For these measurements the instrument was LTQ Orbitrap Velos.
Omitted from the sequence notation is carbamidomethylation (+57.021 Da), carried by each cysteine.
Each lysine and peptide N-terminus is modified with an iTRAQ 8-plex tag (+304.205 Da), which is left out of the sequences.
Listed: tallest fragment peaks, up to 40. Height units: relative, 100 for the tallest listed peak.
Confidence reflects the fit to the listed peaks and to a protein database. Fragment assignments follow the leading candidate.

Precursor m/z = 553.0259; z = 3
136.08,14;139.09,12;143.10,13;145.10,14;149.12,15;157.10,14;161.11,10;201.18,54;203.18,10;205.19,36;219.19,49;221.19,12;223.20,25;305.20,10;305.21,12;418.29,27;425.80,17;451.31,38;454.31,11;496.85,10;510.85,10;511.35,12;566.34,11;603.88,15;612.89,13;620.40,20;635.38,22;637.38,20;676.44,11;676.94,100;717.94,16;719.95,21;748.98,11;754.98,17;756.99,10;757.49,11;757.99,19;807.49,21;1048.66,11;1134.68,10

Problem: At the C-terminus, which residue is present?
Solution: Lysine, i.e. K.

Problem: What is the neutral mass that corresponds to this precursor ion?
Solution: 1656.056 Da, found by subtracting 1.00728 from the m/z and multiplying the difference by 3.

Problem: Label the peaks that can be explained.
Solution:
mz,ion
451.31,y1
418.29,b1
807.49,y5
637.38,y3
620.40,y6 2+
425.80,b2 2+
603.88,b6 2+
511.35,b4 2+ M+1
305.21,whole tag
566.34,y2
454.31,b3 2+
510.85,b4 2+

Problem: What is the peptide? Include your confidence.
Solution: LKGLADK
Confidence in the match: secure

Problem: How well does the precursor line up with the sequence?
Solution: Expected m/z 553.0307; deviation -8.6 ppm.